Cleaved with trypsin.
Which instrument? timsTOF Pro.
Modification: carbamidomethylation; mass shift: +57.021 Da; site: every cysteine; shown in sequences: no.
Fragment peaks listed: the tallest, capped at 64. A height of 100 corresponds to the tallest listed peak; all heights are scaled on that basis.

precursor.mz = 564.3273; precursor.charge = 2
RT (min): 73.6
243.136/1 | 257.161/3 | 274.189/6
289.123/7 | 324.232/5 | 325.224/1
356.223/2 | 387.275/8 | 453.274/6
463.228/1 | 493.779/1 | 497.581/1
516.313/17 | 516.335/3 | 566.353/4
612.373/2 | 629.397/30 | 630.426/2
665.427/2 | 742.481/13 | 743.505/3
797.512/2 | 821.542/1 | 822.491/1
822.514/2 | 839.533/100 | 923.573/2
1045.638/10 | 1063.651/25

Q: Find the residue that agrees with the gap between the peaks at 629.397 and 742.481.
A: The match is leucine or isoleucine (L/I): gap 113.084, residue mass 113.084.

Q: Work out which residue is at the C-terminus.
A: R, that is, arginine.

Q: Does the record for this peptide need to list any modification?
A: The answer is yes: formylation on the N-terminus and oxidation on M2.

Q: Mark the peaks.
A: 257.161 y2-NH3; 274.189 y2; 289.123 b2; 516.313 y4; 566.353 PLIIE internal; 612.373 y5-NH3; 629.397 y5; 742.481 y6; 822.514 y7-NH3; 839.533 y7

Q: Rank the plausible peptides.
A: (+27.99)-IM(+15.99)PLIIEVR
Confidence: 0.85

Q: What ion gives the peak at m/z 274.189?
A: It is y2 at m/z 274.189: the last 2 residues (VR), charge 1+.